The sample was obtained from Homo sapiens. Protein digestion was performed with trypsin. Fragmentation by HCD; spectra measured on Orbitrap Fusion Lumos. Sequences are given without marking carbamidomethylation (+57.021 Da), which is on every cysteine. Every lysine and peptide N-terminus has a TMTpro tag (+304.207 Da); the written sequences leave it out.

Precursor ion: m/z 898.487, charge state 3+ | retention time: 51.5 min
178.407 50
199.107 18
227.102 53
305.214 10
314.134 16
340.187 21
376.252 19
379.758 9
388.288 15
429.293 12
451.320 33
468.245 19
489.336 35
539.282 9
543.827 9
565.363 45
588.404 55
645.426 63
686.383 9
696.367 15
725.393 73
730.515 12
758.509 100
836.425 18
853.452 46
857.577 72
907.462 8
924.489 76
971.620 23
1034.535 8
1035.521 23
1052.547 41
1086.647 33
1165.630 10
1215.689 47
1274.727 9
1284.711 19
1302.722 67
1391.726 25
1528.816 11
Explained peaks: 451.320 y1, 565.363 y2, 725.393 y3, 853.452 y4, 924.489 y5, 1052.547 y6, 1165.630 y7, 1391.726 y9, 696.367 y9(2+), 376.252 b1, 489.336 b2, 588.404 b3, 645.426 b4, 758.509 b5, 857.577 b6, 971.620 b7, 1086.647 b8, 1215.689 b9, 1302.722 b10, 1528.816 b12, 836.425 y4-17, 907.462 y5-17, 1035.521 y6-17, 1284.711 b10-18, 730.515 a5, 1274.727 a10, 199.107 int(PE-28), 227.102 int(PE), 314.134 int(ESP), 340.187 int(PEI), 468.245 int(PEIQ), 539.282 int(PEIQA), 305.214 tag ion
Sequence: ALVGLVNDESPEIQAQCNK (0.99)
PTMs: only the fixed ones
Molecular formula: C103[13C]14H195N27[15N]4O38S
Matched intensity: 91%
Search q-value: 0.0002
Species: Homo sapiens
Neutral mass: 2692.439 Da